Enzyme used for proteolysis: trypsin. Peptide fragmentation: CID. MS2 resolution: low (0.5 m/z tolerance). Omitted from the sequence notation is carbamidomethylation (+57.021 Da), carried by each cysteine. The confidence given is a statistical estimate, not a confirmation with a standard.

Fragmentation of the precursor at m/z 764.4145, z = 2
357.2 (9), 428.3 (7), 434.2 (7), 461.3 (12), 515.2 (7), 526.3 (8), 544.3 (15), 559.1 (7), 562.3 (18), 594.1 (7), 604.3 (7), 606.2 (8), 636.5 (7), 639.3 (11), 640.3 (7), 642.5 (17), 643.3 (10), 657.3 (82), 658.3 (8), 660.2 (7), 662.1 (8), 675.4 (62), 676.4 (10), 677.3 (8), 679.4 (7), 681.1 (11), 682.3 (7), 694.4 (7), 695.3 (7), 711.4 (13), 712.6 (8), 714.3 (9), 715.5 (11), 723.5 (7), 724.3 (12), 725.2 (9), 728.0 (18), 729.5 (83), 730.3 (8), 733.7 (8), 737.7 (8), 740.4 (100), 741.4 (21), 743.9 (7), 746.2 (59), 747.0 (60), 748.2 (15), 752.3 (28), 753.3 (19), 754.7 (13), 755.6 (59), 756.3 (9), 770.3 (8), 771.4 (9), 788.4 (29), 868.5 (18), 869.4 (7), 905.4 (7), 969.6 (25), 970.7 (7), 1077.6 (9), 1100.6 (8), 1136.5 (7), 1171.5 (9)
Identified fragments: 357.2 -> y3; 515.2 -> y5; 740.4 -> y8; 868.5 -> y9; 969.6 -> y10; 559.1 -> b5; 660.2 -> b6; 788.4 -> b7; 1171.5 -> b12; 723.5 -> y8-NH3; 770.3 -> b7-H2O; 771.4 -> b7-NH3; 642.5 -> b6-H2O or y13-H2O++; 1100.6 -> y11 or b11; 755.6 -> p-H2O++; 741.4 -> y8 13C; 869.4 -> y9 13C; 970.7 -> y10 13C
Sequence: LLSNMTQPGASAPLK
Match confidence: 0.99
PTMs: none; Molecular formula: C66H114N18O21S; Theoretical neutral mass: 1526.8127 Da; Precursor error: +1.2 ppm; Matched intensity: 32%; Measured neutral mass: 1526.814 Da